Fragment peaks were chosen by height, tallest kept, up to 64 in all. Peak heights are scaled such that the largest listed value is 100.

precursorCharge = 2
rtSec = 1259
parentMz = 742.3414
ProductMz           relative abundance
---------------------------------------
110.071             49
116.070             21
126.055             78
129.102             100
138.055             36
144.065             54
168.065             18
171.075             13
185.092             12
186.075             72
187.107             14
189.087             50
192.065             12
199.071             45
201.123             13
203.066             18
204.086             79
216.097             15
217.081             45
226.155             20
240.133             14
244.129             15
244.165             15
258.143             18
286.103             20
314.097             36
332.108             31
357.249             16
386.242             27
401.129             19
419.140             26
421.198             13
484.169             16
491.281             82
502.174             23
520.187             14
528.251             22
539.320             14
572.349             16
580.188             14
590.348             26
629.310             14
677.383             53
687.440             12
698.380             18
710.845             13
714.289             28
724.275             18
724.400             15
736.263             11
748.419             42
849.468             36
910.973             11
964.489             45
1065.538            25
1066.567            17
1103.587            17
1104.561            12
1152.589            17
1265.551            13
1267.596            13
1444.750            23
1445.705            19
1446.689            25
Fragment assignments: [(187.107, "internal SV"), (189.087, "a2"), (199.071, "b2-H2O"), (201.123, "y2-H2O"), (203.066, "internal DS"), (217.081, "b2"), (258.143, "y3-H2O"), (314.097, "b3-H2O"), (332.108, "b3"), (386.242, "internal ASVK"), (401.129, "b4-H2O"), (419.140, "b4"), (491.281, "y5"), (502.174, "b5-H2O"), (520.187, "b5"), (590.348, "y6"), (677.383, "y7"), (736.263, "b7"), (748.419, "y8"), (849.468, "y9"), (964.489, "y10"), (1065.538, "y11"), (1265.551, "b13"), (1267.596, "y13")]
Best hit: DTDSTDTASVKSGLS
Match confidence: near certain, 99%
PTMs: none
Chemical formula: C58H98N16O29
Calculated monoisotopic mass: 1482.6686 Da
Share of listed intensity explained: 42%
Bond coverage: 10 of 14
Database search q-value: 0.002
Species: Diaphorina citri
Neutral mass: 1482.668 Da
Order not fixed by the main ion series: D1-T2, K11-G13, L14-S15

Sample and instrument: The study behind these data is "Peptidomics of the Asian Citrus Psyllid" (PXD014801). Sample source (organism): Diaphorina citri. Protease: none. The instrument was Orbitrap Fusion Lumos.